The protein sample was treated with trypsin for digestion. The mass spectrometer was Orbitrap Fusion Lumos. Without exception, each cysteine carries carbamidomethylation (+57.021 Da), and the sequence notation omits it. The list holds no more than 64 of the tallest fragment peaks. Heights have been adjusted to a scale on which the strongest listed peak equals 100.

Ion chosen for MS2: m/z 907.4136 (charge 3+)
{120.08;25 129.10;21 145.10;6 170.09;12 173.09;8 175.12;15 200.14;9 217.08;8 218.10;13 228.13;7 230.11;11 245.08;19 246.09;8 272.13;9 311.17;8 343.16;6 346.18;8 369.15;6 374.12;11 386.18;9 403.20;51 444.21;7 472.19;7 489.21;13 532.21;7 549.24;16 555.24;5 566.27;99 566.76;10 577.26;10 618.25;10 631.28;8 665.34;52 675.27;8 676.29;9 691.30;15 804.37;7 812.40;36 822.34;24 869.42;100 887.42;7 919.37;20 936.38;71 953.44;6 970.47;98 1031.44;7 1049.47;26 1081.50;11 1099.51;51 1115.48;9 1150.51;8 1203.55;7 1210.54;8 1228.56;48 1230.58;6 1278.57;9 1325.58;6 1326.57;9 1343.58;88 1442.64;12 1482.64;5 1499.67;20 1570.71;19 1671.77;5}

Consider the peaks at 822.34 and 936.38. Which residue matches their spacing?
The observed gap, 114.04, agrees with the residue mass of asparagine (N), 114.04.

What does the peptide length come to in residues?
25 residues.

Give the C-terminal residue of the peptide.
R, arginine.

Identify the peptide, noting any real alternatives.
NMKDEGFNITAGVDEETGFVYGGNR, 99%

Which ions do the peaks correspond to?
y(8) (869.42), y(5) (566.27), y(9) (970.47), y(12) (1343.58), b(8) (936.38), y(6) (665.34), y(10) (1099.51), y(4) (403.20), y(11) (1228.56), y(7) (812.40), b(9) (1049.47), F immonium (120.08), b(7) (822.34), y(14) (1499.67), b(8)-NH3 (919.37), y(15) (1570.71), int(DE) (245.08), y(5)-NH3 (549.24), y(1) (175.12), a(2) (218.10), b(4) (489.21), y(13) (1442.64), int(TAG) (230.11), int(DEE) (374.12), y(10)-H2O (1081.50), b(10)-H2O^2 (566.76), b(5) (618.25), b(12) (1278.57), y(4)-NH3 (386.18), int(NI-CO) (200.14), b(2) (246.09), int(DE-CO) (217.08), b(10) (1150.51), int(TA) (173.09), y(3) (346.18), b(12)-NH3^2 (631.28), b(6) (675.27), y(11)-H2O (1210.54), int(NI) (228.13), b(11)-H2O (1203.55), int(AGVD) (343.16), int(TA-CO) (145.10), y(9)-NH3 (953.44), y(12)-H2O (1325.58), y(14)-NH3 (1482.64), y(16) (1671.77)

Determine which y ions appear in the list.
y1, y3, y4, y5, y6, y7, y8, y9, y10, y11, y12, y13, y14, y15 and y16.

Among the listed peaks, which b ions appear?
b2, b4, b5, b6, b7, b8, b9, b10 and b12.